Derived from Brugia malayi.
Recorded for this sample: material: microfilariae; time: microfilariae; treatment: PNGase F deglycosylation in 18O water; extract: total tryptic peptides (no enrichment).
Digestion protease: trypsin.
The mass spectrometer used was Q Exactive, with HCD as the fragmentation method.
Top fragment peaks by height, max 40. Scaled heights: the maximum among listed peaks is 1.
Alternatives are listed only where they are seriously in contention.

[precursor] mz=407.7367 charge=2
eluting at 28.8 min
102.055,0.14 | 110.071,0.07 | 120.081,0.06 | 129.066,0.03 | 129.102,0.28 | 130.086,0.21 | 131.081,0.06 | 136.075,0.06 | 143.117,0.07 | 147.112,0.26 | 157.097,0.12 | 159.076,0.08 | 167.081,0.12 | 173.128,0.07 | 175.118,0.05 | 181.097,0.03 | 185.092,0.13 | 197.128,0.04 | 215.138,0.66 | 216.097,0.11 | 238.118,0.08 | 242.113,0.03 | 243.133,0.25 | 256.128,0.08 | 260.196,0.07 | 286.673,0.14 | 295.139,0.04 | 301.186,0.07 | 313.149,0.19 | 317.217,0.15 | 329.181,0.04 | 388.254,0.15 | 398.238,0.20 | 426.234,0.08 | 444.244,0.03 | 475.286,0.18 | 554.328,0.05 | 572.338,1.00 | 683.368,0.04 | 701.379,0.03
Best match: IEPSAGLK
Confidence: 99%
Monoisotopic mass: 813.4596 Da
Precursor mass error: -0.9 ppm
Bonds covered: 7 of 7
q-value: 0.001
Organism: Brugia malayi
Observed mass: 813.459 Da
Annotated peaks: 147.112 -> y1; 260.196 -> y2; 317.217 -> y3; 388.254 -> y4; 475.286 -> y5; 572.338 -> y6; 286.673 -> y6++; 701.379 -> y7; 243.133 -> b2; 129.102 -> y1-H2O; 130.086 -> y1-NH3; 554.328 -> y6-H2O; 683.368 -> y7-H2O; 215.138 -> a2; 129.066 -> internal AG; 131.081 -> internal SA-CO; 157.097 -> internal PS-CO; 159.076 -> internal SA; 167.081 -> internal PS-H2O; 185.092 -> internal PS; 216.097 -> internal SAG; 238.118 -> internal PSA-H2O; 256.128 -> internal PSA; 313.149 -> internal PSAG; 329.181 -> internal SAGL; 426.234 -> internal PSAGL; 102.055 -> E immonium